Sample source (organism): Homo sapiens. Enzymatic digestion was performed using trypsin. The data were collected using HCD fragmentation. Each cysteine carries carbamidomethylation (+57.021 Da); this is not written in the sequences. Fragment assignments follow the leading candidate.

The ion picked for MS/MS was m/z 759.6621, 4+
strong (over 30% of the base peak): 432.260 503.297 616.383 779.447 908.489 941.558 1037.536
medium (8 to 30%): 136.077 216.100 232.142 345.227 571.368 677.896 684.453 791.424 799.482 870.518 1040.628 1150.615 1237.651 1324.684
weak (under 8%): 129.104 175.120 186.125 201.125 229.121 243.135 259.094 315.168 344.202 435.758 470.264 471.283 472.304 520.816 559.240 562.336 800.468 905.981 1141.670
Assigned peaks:
- 175.120: y1
- 232.142: y2
- 345.227: y3
- 432.260: y4
- 503.297: y5
- 616.383: y6
- 779.447: y7
- 908.489: y8
- 1037.536: y9
- 1150.615: y10
- 1237.651: y11
- 1324.684: y12
- 472.304: b4
- 571.368: b5
- 684.453: b6
- 799.482: b7
- 870.518: b8
- 435.758: b8++
- 941.558: b9
- 471.283: b9++
- 1040.628: b10
- 520.816: b10++
- 1141.670: b11
- 677.896: b13++
- 562.336: b11-H2O++
- 791.424: b15-NH3++
- 201.125: int. VT
- 216.100: int. TN
- 229.121: int. ID
- 243.135: int. LE
- 259.094: int. EE
- 315.168: int. VTN
- 344.202: int. VML
- 136.077: Imm-Y
Sequence: KVMLVIDAAVTNVEDLSSLEEYLASLGR (99%)
Share of listed intensity explained: 95%
From protein: Neuroglobin (NGB, Q9NPG2)
Position in protein: 67-94
Organism: Homo sapiens
Measured neutral mass: 3034.619 Da